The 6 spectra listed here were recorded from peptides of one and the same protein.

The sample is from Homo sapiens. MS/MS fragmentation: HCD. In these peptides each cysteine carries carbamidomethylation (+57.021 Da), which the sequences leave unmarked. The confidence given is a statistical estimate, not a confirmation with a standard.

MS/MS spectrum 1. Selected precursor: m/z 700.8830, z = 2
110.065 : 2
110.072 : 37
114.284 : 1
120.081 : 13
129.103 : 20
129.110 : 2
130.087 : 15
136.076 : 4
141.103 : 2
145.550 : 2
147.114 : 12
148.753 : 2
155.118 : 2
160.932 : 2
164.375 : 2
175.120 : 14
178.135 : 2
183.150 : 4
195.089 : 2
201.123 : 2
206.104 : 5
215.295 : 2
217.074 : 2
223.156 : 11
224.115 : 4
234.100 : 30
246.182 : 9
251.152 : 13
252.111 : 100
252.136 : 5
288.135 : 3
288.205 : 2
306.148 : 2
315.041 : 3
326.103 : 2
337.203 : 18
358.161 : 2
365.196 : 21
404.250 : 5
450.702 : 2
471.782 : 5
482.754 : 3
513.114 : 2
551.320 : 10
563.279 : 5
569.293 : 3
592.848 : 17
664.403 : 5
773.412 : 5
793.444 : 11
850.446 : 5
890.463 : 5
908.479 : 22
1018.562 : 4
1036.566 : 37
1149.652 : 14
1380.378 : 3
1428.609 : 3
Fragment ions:
mz,ion
147.11,y1 +K
246.18,y2 +V
404.25,y4 +GT
551.32,y5 +F
664.40,y6 +L
793.44,y7 +E
908.48,y8 +D
1036.57,y9 +K
1149.65,y10 +I
252.11,b3 +GGH
365.20,b4 +I
850.45,b8
129.10,y1-H2O
130.09,y1-NH3
890.46,y8-H2O
1018.56,y9-H2O
234.10,b3-H2O
569.29,b11-H2O(2+)
224.12,a3
195.09,int. GH
201.12,int. TV
223.16,int. HI-CO
251.15,int. HI
288.14,int. FGT-H2O
306.15,int. FGT
358.16,int. DEL
110.07,Imm-H
120.08,Imm-F
Shortlist:
1. GGHIKDELFGTVK (confidence 0.99)

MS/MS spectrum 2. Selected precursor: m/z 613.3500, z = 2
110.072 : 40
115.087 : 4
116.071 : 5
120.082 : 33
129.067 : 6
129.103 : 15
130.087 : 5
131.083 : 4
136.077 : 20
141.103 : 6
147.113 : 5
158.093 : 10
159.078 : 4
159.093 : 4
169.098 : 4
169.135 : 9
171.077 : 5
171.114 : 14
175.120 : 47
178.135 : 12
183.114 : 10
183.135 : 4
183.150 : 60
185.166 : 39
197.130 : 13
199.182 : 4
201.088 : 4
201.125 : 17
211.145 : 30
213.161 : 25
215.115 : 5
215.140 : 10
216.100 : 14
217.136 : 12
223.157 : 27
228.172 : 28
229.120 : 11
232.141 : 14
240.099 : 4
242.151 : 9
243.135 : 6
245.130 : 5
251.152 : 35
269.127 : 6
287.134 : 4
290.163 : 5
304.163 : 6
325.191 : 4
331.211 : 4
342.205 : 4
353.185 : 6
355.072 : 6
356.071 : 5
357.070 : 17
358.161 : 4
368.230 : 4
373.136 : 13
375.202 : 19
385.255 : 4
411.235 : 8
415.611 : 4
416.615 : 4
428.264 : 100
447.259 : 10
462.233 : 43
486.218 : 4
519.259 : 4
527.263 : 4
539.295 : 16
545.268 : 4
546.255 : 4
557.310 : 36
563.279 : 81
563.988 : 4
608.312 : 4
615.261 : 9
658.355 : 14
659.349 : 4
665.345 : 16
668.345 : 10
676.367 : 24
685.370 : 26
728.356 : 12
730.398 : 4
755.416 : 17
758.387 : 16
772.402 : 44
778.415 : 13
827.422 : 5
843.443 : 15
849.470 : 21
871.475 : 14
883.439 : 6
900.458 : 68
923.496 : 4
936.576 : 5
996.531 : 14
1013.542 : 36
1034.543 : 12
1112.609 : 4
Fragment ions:
mz,ion
175.12,y1 +R
232.14,y2 +G
331.21,y3 +V
428.26,y4 +P
557.31,y5 +E
685.37,y6 +Q
772.40,y7 +S
843.44,y8 +A
900.46,y9 +G
1013.54,y10 +L
1112.61,y11 +V
213.16,b2 +LV
158.09,y1-NH3
215.12,y2-NH3
411.24,y4-NH3
539.30,y5-H2O
668.35,y6-NH3
883.44,y9-NH3
996.53,y10-NH3
1034.54,b11-NH3
185.17,a2
216.10,int. GAS
242.15,int. LGA
Shortlist:
1. LVLGASQEPVGR (confidence 0.99)

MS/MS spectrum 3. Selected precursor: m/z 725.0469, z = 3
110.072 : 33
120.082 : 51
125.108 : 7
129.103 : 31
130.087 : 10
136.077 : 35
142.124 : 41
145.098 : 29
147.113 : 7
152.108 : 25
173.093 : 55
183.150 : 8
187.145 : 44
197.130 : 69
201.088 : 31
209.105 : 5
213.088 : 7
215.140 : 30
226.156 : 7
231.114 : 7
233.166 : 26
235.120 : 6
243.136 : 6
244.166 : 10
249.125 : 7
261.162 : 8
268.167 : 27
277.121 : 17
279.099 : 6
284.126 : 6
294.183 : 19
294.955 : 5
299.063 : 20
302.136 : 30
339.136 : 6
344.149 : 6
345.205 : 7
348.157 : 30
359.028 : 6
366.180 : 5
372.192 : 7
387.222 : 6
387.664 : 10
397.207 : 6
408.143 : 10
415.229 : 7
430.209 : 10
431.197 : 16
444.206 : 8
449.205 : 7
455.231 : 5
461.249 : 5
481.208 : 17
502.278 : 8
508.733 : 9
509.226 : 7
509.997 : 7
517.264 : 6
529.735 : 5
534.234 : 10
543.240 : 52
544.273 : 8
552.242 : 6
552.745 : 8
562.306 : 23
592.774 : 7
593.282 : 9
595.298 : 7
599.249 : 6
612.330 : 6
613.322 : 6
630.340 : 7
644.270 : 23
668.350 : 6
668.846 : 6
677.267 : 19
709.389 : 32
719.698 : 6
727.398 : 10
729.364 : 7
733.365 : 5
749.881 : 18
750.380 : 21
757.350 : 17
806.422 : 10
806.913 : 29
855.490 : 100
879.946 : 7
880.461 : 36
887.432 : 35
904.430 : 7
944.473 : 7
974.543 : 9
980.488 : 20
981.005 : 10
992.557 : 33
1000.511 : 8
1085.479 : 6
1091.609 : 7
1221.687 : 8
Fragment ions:
mz,ion
147.11,y1 +K
294.18,y2 +F
502.28,y4 +HA
630.34,y5 +Q
855.49,y7 +PK
992.56,y8 +H
1091.61,y9 +V
668.35,y11(2+) +DE
749.88,y12(2+) +Y
806.42,y13(2+) +L
879.95,y14(2+) +F
944.47,y15(2+) +E
215.14,b2 +LT
415.23,b4 +AE
129.10,y1-H2O
130.09,y1-NH3
613.32,y5-NH3
197.13,b2-H2O
268.17,b3-H2O
397.21,b4-H2O
544.27,b5-H2O
187.15,a2
284.13,int. TAE-H2O
302.14,int. TAE
344.15,int. DEV
348.16,int. AEF
366.18,int. EVH
408.14,int. YDE
449.21,int. TAEF
481.21,int. DEVH
110.07,Imm-H
120.08,Imm-F
136.08,Imm-Y
668.85,y11(2+) isotope
750.38,y12(2+) isotope
Shortlist:
1. LTAEFLYDEVHPKQHAFK (confidence 0.99)

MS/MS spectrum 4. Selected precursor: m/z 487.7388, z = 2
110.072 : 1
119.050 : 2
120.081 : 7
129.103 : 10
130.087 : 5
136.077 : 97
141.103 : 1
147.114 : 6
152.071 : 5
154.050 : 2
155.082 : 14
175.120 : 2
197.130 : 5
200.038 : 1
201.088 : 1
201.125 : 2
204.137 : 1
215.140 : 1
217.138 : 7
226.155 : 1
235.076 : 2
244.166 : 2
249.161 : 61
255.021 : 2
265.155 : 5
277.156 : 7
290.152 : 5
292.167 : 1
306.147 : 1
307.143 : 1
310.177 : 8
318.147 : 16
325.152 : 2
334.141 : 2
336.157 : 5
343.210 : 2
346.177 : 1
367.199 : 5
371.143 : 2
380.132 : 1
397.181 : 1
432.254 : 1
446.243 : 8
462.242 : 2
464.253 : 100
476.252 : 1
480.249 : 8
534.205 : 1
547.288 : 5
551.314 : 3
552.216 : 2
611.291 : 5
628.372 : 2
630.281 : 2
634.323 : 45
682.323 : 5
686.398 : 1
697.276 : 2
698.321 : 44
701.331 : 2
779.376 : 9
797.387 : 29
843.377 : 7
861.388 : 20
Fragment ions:
mz,ion
147.11,y1 +K
310.18,y2 +Y
367.20,y3 +G
464.25,y4 +P
611.29,y5 +M(ox)
306.15,y5(2+)
698.32,y6 +S
861.39,y7 +Y
277.16,b2 +IY
129.10,y1-H2O
130.09,y1-NH3
292.17,y2-H2O
446.24,y4-H2O
547.29,y5-CH4SO
634.32,y6-CH4SO
797.39,y7-CH4SO
843.38,y7-H2O
346.18,b3-H2O
249.16,a2
155.08,int. PG
235.08,int. SM(ox)
318.15,int. PGY
136.08,Imm-Y
Shortlist:
1. IYSM(ox)PGYK (confidence 0.99)

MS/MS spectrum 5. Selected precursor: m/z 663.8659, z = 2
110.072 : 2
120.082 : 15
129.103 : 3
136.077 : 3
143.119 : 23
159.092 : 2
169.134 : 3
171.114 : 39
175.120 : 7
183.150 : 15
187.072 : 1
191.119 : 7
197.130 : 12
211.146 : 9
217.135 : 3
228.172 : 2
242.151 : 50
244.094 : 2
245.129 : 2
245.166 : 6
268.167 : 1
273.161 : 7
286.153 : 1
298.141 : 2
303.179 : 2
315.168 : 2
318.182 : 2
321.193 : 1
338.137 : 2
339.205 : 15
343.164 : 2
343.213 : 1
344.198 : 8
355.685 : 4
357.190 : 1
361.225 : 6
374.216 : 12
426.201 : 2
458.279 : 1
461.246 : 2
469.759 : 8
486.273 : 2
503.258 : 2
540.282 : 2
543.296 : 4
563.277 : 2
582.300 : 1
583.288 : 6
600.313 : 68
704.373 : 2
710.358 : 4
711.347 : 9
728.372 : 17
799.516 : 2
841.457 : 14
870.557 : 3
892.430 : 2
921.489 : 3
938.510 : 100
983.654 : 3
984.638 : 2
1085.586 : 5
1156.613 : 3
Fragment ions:
mz,ion
175.12,y1 +R
303.18,y2 +Q
374.22,y3 +A
503.26,y4 +E
600.31,y5 +P
728.37,y6 +Q
841.46,y7 +L
938.51,y8 +P
469.76,y8(2+)
1085.59,y9 +F
543.30,y9(2+)
1156.61,y10 +A
171.11,b2 +GL
242.15,b3 +A
486.27,b5 +FP
286.15,y2-NH3
357.19,y3-NH3
582.30,y5-H2O
583.29,y5-NH3
710.36,y6-H2O
711.35,y6-NH3
355.69,y6-H2O(2+)
921.49,y8-NH3
461.25,y8-NH3(2+)
143.12,a2
458.28,a5
183.15,int. PL-CO
211.15,int. PL
217.14,int. FP-CO
245.13,int. FP
298.14,int. PEA
339.21,int. PLQ
426.20,int. QPEA
120.08,Imm-F
Shortlist:
1. GLAFPLQPEAQR (confidence 0.99)

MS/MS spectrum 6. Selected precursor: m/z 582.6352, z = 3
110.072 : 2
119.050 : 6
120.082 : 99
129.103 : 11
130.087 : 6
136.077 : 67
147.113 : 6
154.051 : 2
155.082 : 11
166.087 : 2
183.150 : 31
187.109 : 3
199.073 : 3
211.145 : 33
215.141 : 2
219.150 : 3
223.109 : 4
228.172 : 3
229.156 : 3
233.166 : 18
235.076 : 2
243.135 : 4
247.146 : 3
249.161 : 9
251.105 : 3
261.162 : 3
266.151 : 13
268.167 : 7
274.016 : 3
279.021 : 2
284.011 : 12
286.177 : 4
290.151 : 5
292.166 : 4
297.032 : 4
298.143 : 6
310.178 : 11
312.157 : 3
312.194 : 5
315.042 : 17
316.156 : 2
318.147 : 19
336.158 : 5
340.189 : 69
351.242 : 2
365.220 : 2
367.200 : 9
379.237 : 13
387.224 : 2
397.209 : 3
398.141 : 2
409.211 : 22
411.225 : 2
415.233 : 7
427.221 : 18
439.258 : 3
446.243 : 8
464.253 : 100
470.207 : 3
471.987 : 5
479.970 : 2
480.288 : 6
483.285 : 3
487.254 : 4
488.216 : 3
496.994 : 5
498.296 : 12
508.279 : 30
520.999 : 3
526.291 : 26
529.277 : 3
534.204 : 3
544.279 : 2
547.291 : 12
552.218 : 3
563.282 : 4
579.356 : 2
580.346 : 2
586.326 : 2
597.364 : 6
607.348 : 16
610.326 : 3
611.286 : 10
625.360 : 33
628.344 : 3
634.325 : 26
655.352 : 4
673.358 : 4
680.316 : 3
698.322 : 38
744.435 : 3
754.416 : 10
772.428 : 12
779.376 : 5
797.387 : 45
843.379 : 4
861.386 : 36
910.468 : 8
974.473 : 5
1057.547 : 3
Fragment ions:
mz,ion
147.11,y1 +K
310.18,y2 +Y
367.20,y3 +G
464.25,y4 +P
611.29,y5 +M(ox)
698.32,y6 +S
861.39,y7 +Y
974.47,y8 +I
211.15,b2 +PL
340.19,b3 +E
427.22,b4 +S
526.29,b5 +V
625.36,b6 +V
772.43,b7 +F
129.10,y1-H2O
130.09,y1-NH3
292.17,y2-H2O
446.24,y4-H2O
547.29,y5-CH4SO
634.33,y6-CH4SO
680.32,y6-H2O
797.39,y7-CH4SO
843.38,y7-H2O
910.47,y8-CH4SO
1057.55,y9-CH4SO
409.21,b4-H2O
508.28,b5-H2O
607.35,b6-H2O
754.42,b7-H2O
183.15,a2
312.19,a3
498.30,a5
597.36,a6
744.44,a7
155.08,int. PG
187.11,int. SV
215.14,int. LE-CO
219.15,int. VF-CO
223.11,int. YS-CO
233.17,int. FI-CO
235.08,int. SM(ox)
243.14,int. LE
247.15,int. VF
251.11,int. YS
261.16,int. FI
268.17,int. SVV-H2O
286.18,int. SVV
318.15,int. PGY
398.14,int. YSM(ox)
120.08,Imm-F
136.08,Imm-Y
Shortlist:
1. PLESVVFIYSM(ox)PGYK (confidence 0.99)

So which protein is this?
Twinfilin-2 (TWF2, Q6IBS0).

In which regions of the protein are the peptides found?
LVLGASQEPVGR (37-48), GGHIKDELFGTVK (114-126), GLAFPLQPEAQR (177-188), PLESVVFIYSMPGYK (249-263), IYSMPGYK (256-263), LTAEFLYDEVHPKQHAFK (303-320).

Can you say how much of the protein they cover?
Covered residues: 70/349 (20%).